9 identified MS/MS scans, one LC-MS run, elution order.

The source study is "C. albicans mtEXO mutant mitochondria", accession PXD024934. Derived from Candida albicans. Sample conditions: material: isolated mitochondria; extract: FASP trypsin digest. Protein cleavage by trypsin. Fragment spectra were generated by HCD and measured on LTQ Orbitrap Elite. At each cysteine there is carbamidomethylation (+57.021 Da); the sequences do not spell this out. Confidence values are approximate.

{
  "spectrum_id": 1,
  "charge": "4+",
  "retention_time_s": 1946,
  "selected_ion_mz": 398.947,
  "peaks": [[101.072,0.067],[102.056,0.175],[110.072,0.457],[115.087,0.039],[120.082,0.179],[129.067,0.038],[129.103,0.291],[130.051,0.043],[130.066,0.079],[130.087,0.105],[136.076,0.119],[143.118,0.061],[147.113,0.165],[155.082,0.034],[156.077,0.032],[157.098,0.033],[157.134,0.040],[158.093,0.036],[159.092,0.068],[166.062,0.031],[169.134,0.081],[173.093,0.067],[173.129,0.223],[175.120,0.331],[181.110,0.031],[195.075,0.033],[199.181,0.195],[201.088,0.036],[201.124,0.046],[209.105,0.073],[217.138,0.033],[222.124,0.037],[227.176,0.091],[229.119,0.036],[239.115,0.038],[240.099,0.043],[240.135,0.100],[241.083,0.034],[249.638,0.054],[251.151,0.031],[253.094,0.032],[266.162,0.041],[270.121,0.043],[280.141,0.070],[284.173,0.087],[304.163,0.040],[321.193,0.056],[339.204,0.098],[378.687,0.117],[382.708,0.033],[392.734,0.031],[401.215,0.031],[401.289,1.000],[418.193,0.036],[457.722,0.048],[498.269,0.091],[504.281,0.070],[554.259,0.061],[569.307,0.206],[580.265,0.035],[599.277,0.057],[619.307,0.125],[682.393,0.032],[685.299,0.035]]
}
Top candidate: AAHWNVGTHDTVER
Match confidence: 0.99
Peak labels: immonium E (102.056); immonium H (110.072); a2 (115.087); y1-NH3 (158.093); immonium W (159.092); y1 (175.120); b3 (280.141); y2 (304.163); y6++ (378.687); y8++ (457.722); y4 (504.281); b5 (580.265); y5 (619.307)

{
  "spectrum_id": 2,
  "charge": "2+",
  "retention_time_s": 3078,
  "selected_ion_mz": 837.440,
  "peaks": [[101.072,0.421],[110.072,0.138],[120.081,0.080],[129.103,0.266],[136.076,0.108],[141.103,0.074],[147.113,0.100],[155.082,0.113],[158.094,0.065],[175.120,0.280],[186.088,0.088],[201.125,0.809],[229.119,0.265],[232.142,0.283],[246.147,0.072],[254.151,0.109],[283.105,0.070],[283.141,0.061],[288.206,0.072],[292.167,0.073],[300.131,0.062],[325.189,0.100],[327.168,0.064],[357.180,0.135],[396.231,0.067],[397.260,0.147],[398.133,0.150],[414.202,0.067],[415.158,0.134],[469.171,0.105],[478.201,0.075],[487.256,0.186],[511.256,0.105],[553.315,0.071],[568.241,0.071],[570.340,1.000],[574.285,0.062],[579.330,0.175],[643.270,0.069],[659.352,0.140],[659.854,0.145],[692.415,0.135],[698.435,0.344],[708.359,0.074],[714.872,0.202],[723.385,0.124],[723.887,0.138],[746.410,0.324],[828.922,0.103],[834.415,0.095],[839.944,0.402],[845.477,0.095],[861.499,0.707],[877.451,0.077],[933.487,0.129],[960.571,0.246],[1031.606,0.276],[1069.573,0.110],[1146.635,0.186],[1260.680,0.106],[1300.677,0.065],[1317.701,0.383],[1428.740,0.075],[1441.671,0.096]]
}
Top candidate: DIQGNDAVYKPNAIR
Match confidence: 0.99
Peak labels: immonium Q (101.072); immonium Y (136.076); y1-NH3 (158.094); y1 (175.120); internal-QG (186.088); a2 (201.125); b2 (229.119); internal-PNA (283.141); y2 (288.206); internal-YK (292.167); internal-QGN (300.131); b3 (357.180); b4 (414.202); internal-QGND (415.158); y5-NH3 (553.315); y5 (570.340); b6 (643.270); y12++ (659.352); y12++ 13C (659.854); y6 (698.435); y13-NH3++ (714.872); y13++ (723.385); y13++ 13C (723.887); prec-NH3++ (828.922); y7 (861.499); y8 (960.571); y9 (1031.606); y10 (1146.635); y11 (1260.680); y12-NH3 (1300.677); y12 (1317.701); y13-NH3 (1428.740)

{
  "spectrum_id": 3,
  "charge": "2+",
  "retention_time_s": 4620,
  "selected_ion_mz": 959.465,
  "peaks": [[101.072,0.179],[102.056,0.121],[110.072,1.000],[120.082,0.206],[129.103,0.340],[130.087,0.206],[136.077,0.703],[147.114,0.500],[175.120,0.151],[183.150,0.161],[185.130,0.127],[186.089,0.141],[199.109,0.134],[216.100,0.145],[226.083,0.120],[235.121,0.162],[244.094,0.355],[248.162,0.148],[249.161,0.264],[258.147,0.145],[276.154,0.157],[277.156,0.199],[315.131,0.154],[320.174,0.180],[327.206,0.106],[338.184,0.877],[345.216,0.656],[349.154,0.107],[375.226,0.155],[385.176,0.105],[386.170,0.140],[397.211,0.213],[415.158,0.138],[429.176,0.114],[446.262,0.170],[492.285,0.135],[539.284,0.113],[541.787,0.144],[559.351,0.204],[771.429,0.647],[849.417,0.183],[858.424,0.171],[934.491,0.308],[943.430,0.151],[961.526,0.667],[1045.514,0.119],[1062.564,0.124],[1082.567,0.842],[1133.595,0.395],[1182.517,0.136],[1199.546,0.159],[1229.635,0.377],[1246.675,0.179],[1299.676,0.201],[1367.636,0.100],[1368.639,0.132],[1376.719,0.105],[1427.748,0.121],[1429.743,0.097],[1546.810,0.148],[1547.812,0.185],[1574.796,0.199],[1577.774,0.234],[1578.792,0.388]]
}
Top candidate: NENGQEIAQYPDLAVEK
Match confidence: 0.99
Peak labels: immonium Q (101.072); immonium E (102.056); y1-H2O (129.103); y1-NH3 (130.087); immonium Y (136.077); y1 (147.114); a2 (216.100); b2-H2O (226.083); b2 (244.094); y2-H2O (258.147); y2 (276.154); internal-GQE (315.131); y3 (375.226); internal-PDLA (397.211); b4 (415.158); internal-ENGQ (429.176); y4 (446.262); y5 (559.351); y7 (771.429); y8 (934.491); y9-NH3 (1045.514); y9 (1062.564); y10 (1133.595); y11-NH3 (1229.635); y11 (1246.675)

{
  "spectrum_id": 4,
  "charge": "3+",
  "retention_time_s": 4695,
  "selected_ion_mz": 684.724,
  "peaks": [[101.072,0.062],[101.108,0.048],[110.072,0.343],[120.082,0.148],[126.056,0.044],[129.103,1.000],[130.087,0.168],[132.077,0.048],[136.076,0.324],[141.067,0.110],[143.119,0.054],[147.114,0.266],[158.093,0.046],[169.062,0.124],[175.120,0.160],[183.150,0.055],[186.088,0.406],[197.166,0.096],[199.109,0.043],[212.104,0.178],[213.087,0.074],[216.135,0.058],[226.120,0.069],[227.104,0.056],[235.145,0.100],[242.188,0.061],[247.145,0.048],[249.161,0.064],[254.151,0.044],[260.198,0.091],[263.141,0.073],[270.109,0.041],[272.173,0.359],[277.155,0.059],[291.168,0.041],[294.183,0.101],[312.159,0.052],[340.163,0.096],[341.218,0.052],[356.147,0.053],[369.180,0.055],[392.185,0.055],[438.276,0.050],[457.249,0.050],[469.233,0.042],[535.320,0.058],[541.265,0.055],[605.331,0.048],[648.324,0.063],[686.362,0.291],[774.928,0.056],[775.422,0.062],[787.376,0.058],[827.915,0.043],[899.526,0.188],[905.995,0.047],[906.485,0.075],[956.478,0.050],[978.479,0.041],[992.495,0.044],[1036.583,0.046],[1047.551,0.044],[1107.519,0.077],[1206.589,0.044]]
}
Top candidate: KIYVVDANLHPQTVDVIK
Match confidence: 0.90
Peak labels: immonium Q (101.072); a1 (101.108); immonium H (110.072); y1-H2O (129.103); y1-NH3 (130.087); immonium Y (136.076); y1 (147.114); b2 (242.188); y2 (260.198); internal-PQTVD (541.265); y14++ (774.928); y8 (899.526); y16++ (905.995); y9 (1036.583)
Probable second peptide in the scan: ANLPNQPDVKPLTHVENMQTTIDR, 4+, precursor 683.60. Ions: y1 (175.120); b2 (186.088); y5 (605.331); y8 (978.479); y9 (1107.519); y10 (1206.589)

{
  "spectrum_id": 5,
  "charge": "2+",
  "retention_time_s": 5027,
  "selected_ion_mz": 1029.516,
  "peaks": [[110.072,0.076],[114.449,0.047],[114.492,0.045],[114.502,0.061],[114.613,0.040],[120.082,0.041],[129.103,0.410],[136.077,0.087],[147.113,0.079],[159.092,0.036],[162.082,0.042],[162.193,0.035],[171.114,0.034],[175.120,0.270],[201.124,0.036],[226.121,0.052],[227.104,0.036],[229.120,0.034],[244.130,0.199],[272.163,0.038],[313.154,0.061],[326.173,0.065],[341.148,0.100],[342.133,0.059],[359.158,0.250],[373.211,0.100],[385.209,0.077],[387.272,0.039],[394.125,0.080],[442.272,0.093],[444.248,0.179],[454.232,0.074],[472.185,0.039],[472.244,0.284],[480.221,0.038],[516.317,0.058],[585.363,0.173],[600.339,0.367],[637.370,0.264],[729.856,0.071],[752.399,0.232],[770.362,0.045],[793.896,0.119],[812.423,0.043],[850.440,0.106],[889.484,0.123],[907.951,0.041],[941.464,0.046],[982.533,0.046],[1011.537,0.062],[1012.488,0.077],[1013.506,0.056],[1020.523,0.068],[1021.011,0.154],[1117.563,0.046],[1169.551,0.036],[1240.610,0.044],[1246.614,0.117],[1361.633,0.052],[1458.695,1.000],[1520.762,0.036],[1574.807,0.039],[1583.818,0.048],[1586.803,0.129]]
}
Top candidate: KDDIKPDENNPFEEIVR
Match confidence: 0.99
Peak labels: immonium F (120.082); y1 (175.120); internal-DI-CO (201.124); b2-H2O (226.121); b2-NH3 (227.104); internal-DI (229.120); b2 (244.130); b3-H2O (341.148); b3-NH3 (342.133); b3 (359.158); y3 (387.272); a4 (444.248); b4-H2O (454.232); b4 (472.244); y4 (516.317); b5 (600.339); y12++ (729.856); y13++ (793.896); b7 (812.423); y14++ (850.440); y7 (889.484); y15++ (907.951); b8 (941.464); prec-H2O++ (1020.523); prec-NH3++ (1021.011); y9 (1117.563); b10 (1169.551); y10 (1246.614); y11 (1361.633); y12 (1458.695); y13 (1586.803)

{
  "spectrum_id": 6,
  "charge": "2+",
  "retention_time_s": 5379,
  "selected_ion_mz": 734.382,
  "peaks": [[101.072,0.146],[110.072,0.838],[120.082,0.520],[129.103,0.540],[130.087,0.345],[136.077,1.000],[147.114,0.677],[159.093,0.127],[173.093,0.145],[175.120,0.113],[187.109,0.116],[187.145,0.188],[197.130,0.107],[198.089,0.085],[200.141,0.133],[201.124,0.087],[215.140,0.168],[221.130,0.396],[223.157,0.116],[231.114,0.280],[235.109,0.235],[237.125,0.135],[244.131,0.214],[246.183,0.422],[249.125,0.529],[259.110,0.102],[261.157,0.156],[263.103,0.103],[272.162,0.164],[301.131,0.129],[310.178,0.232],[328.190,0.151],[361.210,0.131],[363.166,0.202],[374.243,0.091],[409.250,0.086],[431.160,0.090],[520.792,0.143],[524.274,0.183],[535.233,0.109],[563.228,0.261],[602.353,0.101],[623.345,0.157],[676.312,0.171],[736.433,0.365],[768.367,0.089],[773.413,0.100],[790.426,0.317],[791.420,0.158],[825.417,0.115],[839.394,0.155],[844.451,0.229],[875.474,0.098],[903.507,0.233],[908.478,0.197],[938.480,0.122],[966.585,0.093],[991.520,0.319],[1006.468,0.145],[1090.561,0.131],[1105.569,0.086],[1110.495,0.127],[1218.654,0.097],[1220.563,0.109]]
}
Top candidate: ITYSQCIDILNK
Match confidence: 0.99
Peak labels: immonium Q (101.072); y1-H2O (129.103); y1-NH3 (130.087); immonium Y (136.077); y1 (147.114); a2 (187.145); b2-H2O (197.130); b2 (215.140); y2-NH3 (244.131); y2 (261.157); y3 (374.243); y5 (602.353); y7 (875.474); y9 (1090.561)
Probable second peptide in the scan: DFYHLSTAAVDVK, 2+, precursor 733.38. Ions: y2 (246.183); b2 (263.103); y3 (361.210); b4 (563.228); b5 (676.312); b9 (1006.468); b11 (1220.563)

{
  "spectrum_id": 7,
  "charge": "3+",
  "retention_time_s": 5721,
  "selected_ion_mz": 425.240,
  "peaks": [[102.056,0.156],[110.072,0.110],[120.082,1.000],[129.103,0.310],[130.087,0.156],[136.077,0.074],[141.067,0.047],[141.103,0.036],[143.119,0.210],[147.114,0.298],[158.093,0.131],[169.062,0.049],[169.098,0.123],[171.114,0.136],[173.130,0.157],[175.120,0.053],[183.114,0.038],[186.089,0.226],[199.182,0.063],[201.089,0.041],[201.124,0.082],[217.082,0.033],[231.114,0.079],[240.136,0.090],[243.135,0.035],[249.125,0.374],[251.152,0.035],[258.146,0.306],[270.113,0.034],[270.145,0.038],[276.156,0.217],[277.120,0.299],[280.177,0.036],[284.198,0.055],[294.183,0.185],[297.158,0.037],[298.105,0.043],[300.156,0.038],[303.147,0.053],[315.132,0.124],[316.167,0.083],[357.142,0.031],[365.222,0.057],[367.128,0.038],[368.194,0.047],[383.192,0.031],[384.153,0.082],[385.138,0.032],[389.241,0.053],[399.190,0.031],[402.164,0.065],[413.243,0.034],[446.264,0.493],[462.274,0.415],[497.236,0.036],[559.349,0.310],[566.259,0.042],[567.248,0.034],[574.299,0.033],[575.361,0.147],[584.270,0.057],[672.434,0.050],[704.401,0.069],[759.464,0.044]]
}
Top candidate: NAESLSILGIEK
Match confidence: 0.99
Peak labels: immonium E (102.056); y1-H2O (129.103); y1-NH3 (130.087); y1 (147.114); a2 (158.093); b2-NH3 (169.062); b2 (186.089); y2-H2O (258.146); y2 (276.156); y5++ (280.177); internal-ILG (284.198); b3-NH3 (298.105); internal-GIE (300.156); b3 (315.132); b4-H2O (384.153); b4-NH3 (385.138); y3 (389.241); b4 (402.164); internal-LGIE (413.243); y4 (446.264); b5-H2O (497.236); y5 (559.349); b6-H2O (584.270); y6 (672.434); y7 (759.464)

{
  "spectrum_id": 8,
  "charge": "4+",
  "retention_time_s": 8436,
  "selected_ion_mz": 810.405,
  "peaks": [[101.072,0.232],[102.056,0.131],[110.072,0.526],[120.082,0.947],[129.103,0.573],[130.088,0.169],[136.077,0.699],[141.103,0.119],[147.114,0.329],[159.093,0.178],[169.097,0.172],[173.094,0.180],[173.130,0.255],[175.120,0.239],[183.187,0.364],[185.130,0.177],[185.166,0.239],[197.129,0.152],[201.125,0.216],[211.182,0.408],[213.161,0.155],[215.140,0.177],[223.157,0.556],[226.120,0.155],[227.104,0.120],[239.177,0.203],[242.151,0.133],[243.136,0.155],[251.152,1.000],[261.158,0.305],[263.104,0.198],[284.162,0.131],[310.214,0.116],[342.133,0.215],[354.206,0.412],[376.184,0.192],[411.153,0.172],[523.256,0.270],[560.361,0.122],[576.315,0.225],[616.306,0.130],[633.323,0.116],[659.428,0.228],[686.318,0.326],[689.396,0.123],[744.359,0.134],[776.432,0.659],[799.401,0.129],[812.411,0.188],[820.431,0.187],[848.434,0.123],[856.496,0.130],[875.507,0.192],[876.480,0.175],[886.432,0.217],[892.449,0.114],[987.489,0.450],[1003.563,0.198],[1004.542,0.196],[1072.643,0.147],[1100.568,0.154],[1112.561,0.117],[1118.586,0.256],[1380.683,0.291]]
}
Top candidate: HLPVLVFNADKEFEPEDSAITSIYFDNK
Match confidence: 0.90
Peak labels: immonium E (102.056); immonium H (110.072); immonium F (120.082); y1-H2O (129.103); y1-NH3 (130.088); immonium Y (136.077); y1 (147.114); internal-SI-CO (173.130); internal-AI (185.130); internal-VL-CO (185.166); internal-PV (197.129); internal-SI (201.125); internal-VL (213.161); internal-IT (215.140); a2 (223.157); internal-EP (227.104); b2 (251.152); y2 (261.158); internal-FD (263.104); internal-LPV (310.214); internal-PED (342.133); y3 (376.184); y4 (523.256); b5 (560.361); b6 (659.428); y5 (686.318); y6 (799.401); b14++ (820.431); y7 (886.432); y8 (987.489); y9 (1100.568)

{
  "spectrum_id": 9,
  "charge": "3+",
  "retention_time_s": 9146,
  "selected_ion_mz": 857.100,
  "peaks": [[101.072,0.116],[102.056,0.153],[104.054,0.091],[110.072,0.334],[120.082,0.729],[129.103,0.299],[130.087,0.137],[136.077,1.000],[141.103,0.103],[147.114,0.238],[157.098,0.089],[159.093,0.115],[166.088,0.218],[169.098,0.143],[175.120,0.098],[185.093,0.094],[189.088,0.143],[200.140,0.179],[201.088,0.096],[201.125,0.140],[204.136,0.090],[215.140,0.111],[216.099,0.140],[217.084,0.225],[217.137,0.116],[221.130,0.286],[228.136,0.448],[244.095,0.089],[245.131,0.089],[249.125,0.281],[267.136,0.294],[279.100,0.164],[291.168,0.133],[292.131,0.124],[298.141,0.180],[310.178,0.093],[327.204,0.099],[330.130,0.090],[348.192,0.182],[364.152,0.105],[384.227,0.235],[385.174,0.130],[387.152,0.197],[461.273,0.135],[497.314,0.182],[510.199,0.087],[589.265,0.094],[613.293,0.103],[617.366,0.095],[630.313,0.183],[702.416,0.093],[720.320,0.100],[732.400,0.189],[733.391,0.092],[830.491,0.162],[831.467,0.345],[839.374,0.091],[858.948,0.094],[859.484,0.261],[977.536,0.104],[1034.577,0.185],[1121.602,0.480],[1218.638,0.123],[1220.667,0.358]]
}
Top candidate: SDVTNLVINNEYYNVVDGVLGSGK
Match confidence: 0.90
Peak labels: immonium E (102.056); y1-H2O (129.103); y1-NH3 (130.087); immonium Y (136.077); y1 (147.114); y4-NH3++ (166.088); y2 (204.136); y3 (291.168); internal-NLV (327.204); y4 (348.192); b4-H2O (385.174); y5 (461.273); b6-NH3 (613.293); y7 (617.366); b6 (630.313); y8 (732.400); y9 (831.467)